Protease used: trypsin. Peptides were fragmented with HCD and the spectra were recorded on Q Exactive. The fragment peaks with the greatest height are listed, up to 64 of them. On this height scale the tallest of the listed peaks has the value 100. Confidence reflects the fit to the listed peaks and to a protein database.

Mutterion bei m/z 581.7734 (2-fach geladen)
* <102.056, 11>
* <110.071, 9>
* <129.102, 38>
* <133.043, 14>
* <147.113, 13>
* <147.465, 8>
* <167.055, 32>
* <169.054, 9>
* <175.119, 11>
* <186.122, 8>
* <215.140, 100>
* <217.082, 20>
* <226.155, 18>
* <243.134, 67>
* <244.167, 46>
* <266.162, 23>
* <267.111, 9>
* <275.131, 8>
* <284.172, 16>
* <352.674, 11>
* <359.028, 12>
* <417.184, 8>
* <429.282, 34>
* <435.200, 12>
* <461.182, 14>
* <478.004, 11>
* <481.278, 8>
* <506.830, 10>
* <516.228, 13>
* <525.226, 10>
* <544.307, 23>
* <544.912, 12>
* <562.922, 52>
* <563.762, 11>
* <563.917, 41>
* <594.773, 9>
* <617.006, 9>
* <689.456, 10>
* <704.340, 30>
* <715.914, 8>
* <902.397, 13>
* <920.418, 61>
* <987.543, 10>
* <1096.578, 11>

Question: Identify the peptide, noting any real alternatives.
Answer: LESEC[Carbamidomethyl]N[Deamidated]GKPK, 99%

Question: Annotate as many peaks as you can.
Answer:
- 215.140: a2
- 243.134: b2
- 920.418: y8
- 244.167: y2
- 129.102: y1-H2O
- 429.282: y4
- 704.340: y6
- 544.307: y5
- 217.082: int. ES
- 226.155: y2-H2O
- 461.182: int. C[Carbamidomethyl]N[Deamidated]GK
- 133.043: C(cam) immonium
- 902.397: y8-H2O
- 147.113: y1
- 516.228: y9-H2O²⁺
- 102.056: E immonium
- 352.674: y6²⁺
- 525.226: y9²⁺
- 186.122: int. GK

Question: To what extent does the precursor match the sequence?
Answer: Compared with the calculated m/z (581.7741), the error amounts to -1.2 ppm.

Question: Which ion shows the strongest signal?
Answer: Identity of m/z 215.140: a2 - the first 2 residues (LE), charge 1+, minus CO.

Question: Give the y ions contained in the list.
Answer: y1, y2, y4, y5, y6, y8 and y9.